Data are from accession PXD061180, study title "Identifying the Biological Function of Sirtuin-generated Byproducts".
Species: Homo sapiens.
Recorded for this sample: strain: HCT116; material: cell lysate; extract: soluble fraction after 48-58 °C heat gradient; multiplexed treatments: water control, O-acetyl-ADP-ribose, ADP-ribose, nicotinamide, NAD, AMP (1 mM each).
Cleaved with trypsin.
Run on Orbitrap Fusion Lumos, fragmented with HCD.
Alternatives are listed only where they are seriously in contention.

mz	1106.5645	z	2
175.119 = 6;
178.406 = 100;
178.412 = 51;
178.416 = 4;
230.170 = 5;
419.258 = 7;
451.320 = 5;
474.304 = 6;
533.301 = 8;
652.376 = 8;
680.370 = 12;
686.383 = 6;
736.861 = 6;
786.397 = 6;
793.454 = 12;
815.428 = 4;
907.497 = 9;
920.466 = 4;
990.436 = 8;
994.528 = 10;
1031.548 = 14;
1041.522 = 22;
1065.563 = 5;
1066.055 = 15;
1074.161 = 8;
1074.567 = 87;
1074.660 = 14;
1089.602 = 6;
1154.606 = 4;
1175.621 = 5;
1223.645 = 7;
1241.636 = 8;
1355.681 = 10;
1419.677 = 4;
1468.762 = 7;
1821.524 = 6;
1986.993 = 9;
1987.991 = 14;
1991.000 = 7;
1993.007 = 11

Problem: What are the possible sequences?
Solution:
* (+304.21)-NNFLNSLPEEM(+15.99)ESLVR (prob. 99%)

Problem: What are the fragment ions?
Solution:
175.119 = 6 y(1);
178.406 = 100 ?;
178.412 = 51 ?;
178.416 = 4 ?;
230.170 = 5 ?;
419.258 = 7 b(1);
451.320 = 5 ?;
474.304 = 6 y(4);
533.301 = 8 b(2);
652.376 = 8 a(3);
680.370 = 12 b(3);
686.383 = 6 y(6)-CH4SO;
736.861 = 6 ?;
786.397 = 6 ?;
793.454 = 12 b(4);
815.428 = 4 y(7)-CH4SO;
907.497 = 9 b(5);
920.466 = 4 ?;
990.436 = 8 ?;
994.528 = 10 b(6);
1031.548 = 14 ?;
1041.522 = 22 y(9)-CH4SO;
1065.563 = 5 ?;
1066.055 = 15 ?;
1074.161 = 8 ?;
1074.567 = 87 prec-CH4SO^2;
1074.660 = 14 ?;
1089.602 = 6 b(7)-H2O;
1154.606 = 4 y(10)-CH4SO;
1175.621 = 5 ?;
1223.645 = 7 ?;
1241.636 = 8 y(11)-CH4SO;
1355.681 = 10 y(12)-CH4SO;
1419.677 = 4 y(12);
1468.762 = 7 y(13)-CH4SO;
1821.524 = 6 ?;
1986.993 = 9 ?;
1987.991 = 14 ?;
1991.000 = 7 ?;
1993.007 = 11 ?

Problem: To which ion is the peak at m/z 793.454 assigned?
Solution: The peak at m/z 793.454 is assigned to b(4), which represents the first 4 residues (NNFL), charge 1+.

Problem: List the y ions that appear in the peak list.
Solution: y1, y4 and y12.

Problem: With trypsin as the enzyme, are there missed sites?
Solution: Zero.